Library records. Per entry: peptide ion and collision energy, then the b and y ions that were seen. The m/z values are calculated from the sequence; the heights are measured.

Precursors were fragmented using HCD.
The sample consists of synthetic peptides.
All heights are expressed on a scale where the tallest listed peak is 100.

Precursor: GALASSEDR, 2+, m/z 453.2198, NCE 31
> {129.066, 8} b2
> {175.119, 100} y1
> {242.150, 23} b3
> {290.146, 10} y2
> {313.187, 1} b4
> {332.648, 1} y6++
> {389.190, 10} y7++
> {400.219, 19} b5
> {419.188, 1} y3
> {487.251, 4} b6
> {506.221, 6} y4
> {593.253, 45} y5
> {616.294, 7} b7
> {664.290, 37} y6
> {777.374, 11} y7

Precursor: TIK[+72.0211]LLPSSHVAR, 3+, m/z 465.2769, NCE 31
> {175.119, 33} y1
> {215.139, 30} b2
> {241.645, 3} y4++
> {246.156, 8} y2
> {328.677, 3} y6++
> {345.224, 7} y3
> {377.204, 85} y7++
> {415.255, 18} b3
> {433.746, 23} y8++
> {482.283, 4} y4
> {525.303, 1} b9++
> {528.339, 5} b4
> {569.315, 11} y5
> {590.346, 13} y10++
> {641.423, 2} b5
> {646.888, 1} y11++
> {656.347, 16} y6
> {753.400, 100} y7
> {866.484, 22} y8
> {979.568, 7} y9

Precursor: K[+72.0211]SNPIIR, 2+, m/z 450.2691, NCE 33
> {175.119, 37} y1
> {249.674, 5} y4++
> {288.155, 17} b2
> {288.203, 11} y2
> {306.671, 1} b5++
> {306.695, 1} y5++
> {401.287, 7} y3
> {402.198, 15} b3
> {498.340, 96} y4
> {499.251, 1} b4
> {612.383, 73} y5
> {699.415, 100} y6

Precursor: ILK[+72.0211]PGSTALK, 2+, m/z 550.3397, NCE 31
> {147.113, 12} y1
> {227.175, 13} b2
> {260.197, 4} y2
> {331.234, 1} y3
> {337.198, 3} y7++
> {427.292, 19} b3
> {432.282, 2} y4
> {437.256, 16} y8++
> {493.798, 3} y9++
> {519.314, 1} y5
> {576.335, 4} y6
> {581.366, 1} b5
> {673.388, 100} y7
> {873.504, 24} y8
> {986.588, 3} y9

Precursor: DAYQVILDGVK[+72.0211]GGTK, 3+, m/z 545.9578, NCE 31
> {147.113, 27} y1
> {187.071, 36} b2
> {248.160, 8} y2
> {281.663, 12} y5++
> {305.182, 15} y3
> {350.135, 32} b3
> {359.708, 10} y7++
> {362.203, 78} y4
> {417.222, 4} y8++
> {473.764, 2} y9++
> {478.193, 59} b4
> {530.306, 6} y10++
> {562.320, 100} y5
> {577.262, 58} b5
> {661.388, 14} y6
> {666.346, 5} b12++
> {690.346, 18} b6
> {718.409, 56} y7
> {745.380, 1} b14++
> {803.430, 2} b7
> {833.436, 79} y8
> {918.457, 2} b8
> {946.520, 59} y9
> {975.478, 1} b9
> {1059.604, 6} y10
> {1074.547, 1} b10
> {1158.673, 2} y11

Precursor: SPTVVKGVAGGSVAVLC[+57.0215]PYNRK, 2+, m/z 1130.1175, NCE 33
> {147.113, 11} y1
> {185.092, 3} b2
> {286.140, 4} b3
> {385.208, 12} b4
> {484.277, 6} b5
> {612.372, 23} b6
> {655.377, 16} b15++
> {669.393, 8} b7
> {710.872, 4} y13++
> {768.461, 7} b8
> {1420.737, 100} y13

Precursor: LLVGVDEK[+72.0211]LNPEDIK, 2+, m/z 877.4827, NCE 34
> {147.113, 14} y1
> {227.175, 93} b2
> {260.197, 24} y2
> {326.244, 8} b3
> {375.224, 13} y3
> {383.265, 20} b4
> {482.334, 4} b5
> {504.266, 4} y4
> {601.319, 100} y5
> {715.362, 55} y6
> {726.403, 2} b7
> {828.446, 43} y7
> {926.519, 6} b8
> {1028.562, 24} y8
> {1157.605, 20} y9
> {1272.632, 61} y10
> {1371.700, 11} y11
> {1428.722, 53} y12
> {1527.790, 18} y13

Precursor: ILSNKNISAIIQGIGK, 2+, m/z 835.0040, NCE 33
> {147.113, 81} y1
> {204.134, 100} y2
> {227.175, 12} b2
> {314.207, 58} b3
> {317.218, 79} y3
> {374.240, 72} y4
> {428.250, 70} b4
> {502.298, 63} y5
> {615.382, 98} y6
> {670.388, 28} b6
> {728.466, 51} y7
> {783.472, 39} b7
> {1442.833, 22} y14

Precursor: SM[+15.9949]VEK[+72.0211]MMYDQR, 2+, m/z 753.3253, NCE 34
> {175.119, 29} y1
> {235.075, 93} b2
> {303.178, 100} y2
> {334.143, 26} b3
> {418.204, 12} y3
> {463.186, 8} b4
> {463.195, 8} b7++
> {522.236, 2} y7++
> {581.268, 21} y4
> {663.302, 4} b5
> {712.308, 34} y5
> {843.349, 65} y6
> {1043.465, 63} y7
> {1172.507, 58} y8
> {1271.576, 58} y9

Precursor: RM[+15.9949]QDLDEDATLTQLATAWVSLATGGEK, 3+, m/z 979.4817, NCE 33
> {147.113, 11} y1
> {167.092, 3} y3++
> {274.118, 5} b4++
> {333.177, 8} y3
> {390.198, 34} y4
> {432.202, 8} b3
> {491.246, 49} y5
> {510.209, 23} b8++
> {545.727, 15} b9++
> {547.229, 13} b4
> {562.283, 42} y6
> {596.251, 35} b10++
> {652.793, 7} b11++
> {660.313, 20} b5
> {675.367, 24} y7
> {703.317, 19} b12++
> {762.399, 89} y8
> {767.346, 8} b13++
> {775.340, 25} b6
> {823.888, 18} b14++
> {861.468, 55} y9
> {873.475, 5} y17++
> {904.383, 23} b7
> {1019.410, 34} b8
> {1047.547, 100} y10
> {1090.447, 46} b9
> {1118.584, 41} y11
> {1191.495, 39} b10
> {1219.632, 54} y12
> {1290.669, 49} y13
> {1304.579, 29} b11
> {1403.753, 19} y14
> {1405.626, 15} b12
> {1531.812, 7} y15
> {1533.685, 9} b13

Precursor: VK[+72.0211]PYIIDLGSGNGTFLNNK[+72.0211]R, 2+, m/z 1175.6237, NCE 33
> {175.119, 24} y1
> {300.192, 59} b2
> {375.235, 9} y2
> {489.278, 10} y3
> {560.308, 7} b4
> {603.321, 33} y4
> {673.392, 7} b5
> {716.405, 12} y5
> {863.473, 13} y6
> {964.521, 5} y7
> {1021.543, 20} y8
> {1026.031, 6} y18++
> {1135.585, 9} y9
> {1192.607, 25} y10
> {1279.639, 22} y11
> {1336.660, 100} y12
> {1449.745, 50} y13
> {1564.771, 68} y14
> {1677.855, 44} y15
> {1790.940, 14} y16

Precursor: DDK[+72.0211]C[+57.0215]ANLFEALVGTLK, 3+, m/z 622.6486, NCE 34
> {147.113, 16} y1
> {231.061, 4} b2
> {260.197, 14} y2
> {361.245, 17} y3
> {418.266, 68} y4
> {431.177, 44} b3
> {517.334, 61} y5
> {630.419, 46} y6
> {701.456, 88} y7
> {830.498, 100} y8
> {977.567, 51} y9
> {1090.651, 5} y10

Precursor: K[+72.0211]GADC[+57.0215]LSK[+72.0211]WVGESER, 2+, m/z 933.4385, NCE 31
> {175.119, 49} y1
> {258.145, 35} b2
> {304.162, 4} y2
> {329.182, 50} b3
> {391.194, 27} y3
> {402.681, 11} b7++
> {444.209, 38} b4
> {502.740, 7} b8++
> {520.236, 6} y4
> {575.280, 1} y9++
> {577.258, 100} y5
> {595.779, 4} b9++
> {631.822, 3} y10++
> {673.824, 6} b11++
> {676.326, 49} y6
> {717.324, 3} b6
> {804.356, 2} b7
> {862.405, 63} y7
> {1062.521, 28} y8
> {1149.553, 47} y9
> {1262.638, 16} y10
> {1665.754, 1} y14